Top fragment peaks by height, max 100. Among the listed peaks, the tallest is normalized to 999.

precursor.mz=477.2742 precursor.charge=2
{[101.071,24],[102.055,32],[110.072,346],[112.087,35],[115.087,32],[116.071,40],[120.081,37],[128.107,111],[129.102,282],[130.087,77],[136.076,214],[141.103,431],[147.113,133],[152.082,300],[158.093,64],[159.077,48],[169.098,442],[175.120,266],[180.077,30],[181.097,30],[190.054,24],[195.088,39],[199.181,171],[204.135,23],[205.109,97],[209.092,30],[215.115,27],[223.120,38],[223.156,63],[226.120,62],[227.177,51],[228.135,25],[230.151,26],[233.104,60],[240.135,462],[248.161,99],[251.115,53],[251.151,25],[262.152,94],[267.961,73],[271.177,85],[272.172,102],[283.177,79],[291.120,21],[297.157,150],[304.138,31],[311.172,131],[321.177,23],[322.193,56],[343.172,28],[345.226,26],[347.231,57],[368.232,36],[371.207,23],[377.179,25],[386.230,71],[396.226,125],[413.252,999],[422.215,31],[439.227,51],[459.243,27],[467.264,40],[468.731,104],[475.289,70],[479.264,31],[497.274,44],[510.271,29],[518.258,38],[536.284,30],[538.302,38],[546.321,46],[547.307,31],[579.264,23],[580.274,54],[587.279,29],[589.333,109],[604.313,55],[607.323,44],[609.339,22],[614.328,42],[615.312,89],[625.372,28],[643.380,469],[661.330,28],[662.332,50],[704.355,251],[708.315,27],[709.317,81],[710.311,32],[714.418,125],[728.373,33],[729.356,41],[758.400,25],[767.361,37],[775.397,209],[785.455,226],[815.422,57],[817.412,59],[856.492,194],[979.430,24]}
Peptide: PAAAPAGAVTK, probability 99%
Mods: none
Molecular formula: C42H72N12O13
Calculated mass: 952.5342 Da
Cleavages seen: 10 of 10
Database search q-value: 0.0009
Source protein: Large ribosomal subunit protein eL6 (A0A8R2C754)
Organism: Bombyx mori
Residues whose order the peaks leave open: none
Annotation:
  129.10 y1-H2O
  130.09 y1-NH3
  141.10 a2
  147.11 y1
  169.10 b2
  226.12 int. PAG
  228.14 int. GAV
  230.15 y2-H2O
  240.14 b3
  248.16 y2
  283.18 a4
  297.16 int. APAG
  311.17 b4
  322.19 y7++
  347.23 y3
  396.23 int. PAGAV
  475.29 y5
  479.26 b6
  497.27 int. PAGAVT
  536.28 b7
  546.32 y6
  607.32 b8
  625.37 y7-H2O
  643.38 y7
  714.42 y8
  785.46 y9
  856.49 y10

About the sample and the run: Origin (species): Bombyx mori. The proteins had been digested by trypsin. Instrument: Orbitrap Exploris 480; fragmentation: HCD.